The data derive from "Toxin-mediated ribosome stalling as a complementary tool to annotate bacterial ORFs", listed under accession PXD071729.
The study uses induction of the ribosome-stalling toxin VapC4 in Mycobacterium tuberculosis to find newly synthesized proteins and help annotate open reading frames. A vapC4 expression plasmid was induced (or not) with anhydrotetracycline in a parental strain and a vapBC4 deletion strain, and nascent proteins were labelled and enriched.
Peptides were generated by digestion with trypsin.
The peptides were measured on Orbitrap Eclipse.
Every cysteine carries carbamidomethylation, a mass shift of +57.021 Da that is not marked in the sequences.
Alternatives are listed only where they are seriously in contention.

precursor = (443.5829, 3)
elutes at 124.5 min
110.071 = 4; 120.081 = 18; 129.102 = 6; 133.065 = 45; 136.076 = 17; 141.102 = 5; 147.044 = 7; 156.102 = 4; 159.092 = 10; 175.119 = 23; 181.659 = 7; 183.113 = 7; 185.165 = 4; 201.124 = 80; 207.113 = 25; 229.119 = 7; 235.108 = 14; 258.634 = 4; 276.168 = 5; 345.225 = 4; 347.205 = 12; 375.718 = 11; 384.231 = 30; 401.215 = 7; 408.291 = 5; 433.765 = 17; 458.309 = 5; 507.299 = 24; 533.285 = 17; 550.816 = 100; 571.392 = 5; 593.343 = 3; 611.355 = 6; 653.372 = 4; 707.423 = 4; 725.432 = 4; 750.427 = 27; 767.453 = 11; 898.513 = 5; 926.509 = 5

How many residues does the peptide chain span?
It has 11 residues.

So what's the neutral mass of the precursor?
By the relation M = (m/z − 1.00728) × 3, M is 1327.727 Da.

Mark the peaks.
120.081 imm F | 175.119 y1 | 201.124 a2 | 207.113 int SF-CO | 229.119 b2 | 235.108 int SF | 375.718 y6-NH3++ | 384.231 y6++ | 401.215 y3 | 433.765 y7++ | 507.299 y8++ | 550.816 y9++ | 593.343 int PLRPE | 653.372 y5-NH3 | 750.427 y6-NH3 | 767.453 y6

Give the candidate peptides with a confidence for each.
DLSFVPLRPER
Match confidence: 0.99
Other candidates: n/a

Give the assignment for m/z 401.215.
m/z 401.215, ion y3, the last 3 residues (PER), charge 1+.

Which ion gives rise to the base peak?
m/z: 550.816 | Ion: y9++ | Description: the last 9 residues (SFVPLRPER), charge 2+

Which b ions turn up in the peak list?
b2.

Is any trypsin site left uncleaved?
Count: 0.